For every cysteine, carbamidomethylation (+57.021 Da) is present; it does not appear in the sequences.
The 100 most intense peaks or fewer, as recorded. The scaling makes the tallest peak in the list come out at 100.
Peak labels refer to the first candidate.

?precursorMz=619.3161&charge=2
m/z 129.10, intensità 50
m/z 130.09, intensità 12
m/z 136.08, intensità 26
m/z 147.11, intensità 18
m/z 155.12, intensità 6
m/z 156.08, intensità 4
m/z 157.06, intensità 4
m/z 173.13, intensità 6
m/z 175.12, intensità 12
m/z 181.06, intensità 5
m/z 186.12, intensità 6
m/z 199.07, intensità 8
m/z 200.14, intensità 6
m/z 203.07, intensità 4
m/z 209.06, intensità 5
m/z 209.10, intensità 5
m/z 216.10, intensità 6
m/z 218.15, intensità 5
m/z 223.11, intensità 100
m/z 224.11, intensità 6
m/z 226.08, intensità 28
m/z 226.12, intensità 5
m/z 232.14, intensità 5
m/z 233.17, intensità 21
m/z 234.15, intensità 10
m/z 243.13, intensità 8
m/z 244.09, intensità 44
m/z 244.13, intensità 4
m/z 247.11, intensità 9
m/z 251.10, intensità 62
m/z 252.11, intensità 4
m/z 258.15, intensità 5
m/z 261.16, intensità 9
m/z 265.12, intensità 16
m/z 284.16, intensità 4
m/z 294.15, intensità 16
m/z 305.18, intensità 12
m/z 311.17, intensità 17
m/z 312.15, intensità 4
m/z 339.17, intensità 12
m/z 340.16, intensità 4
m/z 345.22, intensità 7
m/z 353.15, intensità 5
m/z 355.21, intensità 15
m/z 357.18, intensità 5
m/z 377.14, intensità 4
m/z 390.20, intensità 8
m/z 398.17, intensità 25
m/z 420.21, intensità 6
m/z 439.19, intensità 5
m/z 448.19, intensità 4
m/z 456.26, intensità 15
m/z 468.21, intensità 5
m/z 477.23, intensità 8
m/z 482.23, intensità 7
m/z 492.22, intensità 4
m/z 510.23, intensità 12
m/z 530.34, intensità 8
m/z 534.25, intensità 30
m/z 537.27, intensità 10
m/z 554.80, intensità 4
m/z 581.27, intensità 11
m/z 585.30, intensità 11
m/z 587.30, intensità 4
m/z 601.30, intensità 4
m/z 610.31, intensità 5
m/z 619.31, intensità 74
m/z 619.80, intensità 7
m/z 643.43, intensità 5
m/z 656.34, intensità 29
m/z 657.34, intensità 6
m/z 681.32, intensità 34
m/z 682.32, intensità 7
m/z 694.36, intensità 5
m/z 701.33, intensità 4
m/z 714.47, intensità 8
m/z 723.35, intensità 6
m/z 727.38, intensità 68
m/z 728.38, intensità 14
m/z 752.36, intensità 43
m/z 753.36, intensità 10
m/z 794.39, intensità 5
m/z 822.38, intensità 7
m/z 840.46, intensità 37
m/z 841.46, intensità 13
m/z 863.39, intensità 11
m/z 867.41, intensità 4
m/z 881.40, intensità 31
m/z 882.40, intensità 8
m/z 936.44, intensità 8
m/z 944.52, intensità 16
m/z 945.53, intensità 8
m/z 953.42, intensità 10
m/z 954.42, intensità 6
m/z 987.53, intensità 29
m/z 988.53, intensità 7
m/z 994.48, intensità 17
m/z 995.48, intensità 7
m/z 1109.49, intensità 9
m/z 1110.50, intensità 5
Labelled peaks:
147.11  y1
218.15  y2
355.21  y3
456.26  y4
585.30  y5
656.34  y6
727.38  y7
840.46  y8
987.53  y9
251.10  b2
398.17  b3
129.10  y1-H2O
130.09  y1-NH3
200.14  y2-H2O
223.11  a2
610.31  precursor-H2O++
439.19  int AETH
136.08  Imm-Y
224.11  a2 isotope
252.11  b2 isotope
657.34  y6 isotope
728.38  y7 isotope
988.53  y9 isotope
Likeliest peptide: SYFLAAETHAK
Est. probability: 99%
PTMs: none
Formula: C57H84N14O17
Error: +3.0 ppm
Matched intensity: 40%
Bonds covered: 9 of 10
Protein: Glutathione S-transferase omega 1 (692819, Q2F689)
Organism: Bombyx mori
Observed mass: 1236.618 Da
Another precursor seems to contribute: ENIEAFGGDASK, 2+, precursor 619.29. Ions: y2 234.15, b2 244.09, y3 305.18, b3 357.18, y4 420.21, y5 477.23, y6 534.25, y7 681.32, y8 752.36, y9 881.40, y10 994.48

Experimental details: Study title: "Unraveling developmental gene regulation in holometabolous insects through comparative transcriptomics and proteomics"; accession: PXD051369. Sample species: Bombyx mori. The sample was digested using trypsin. Data were collected with HCD fragmentation on Orbitrap Exploris 480.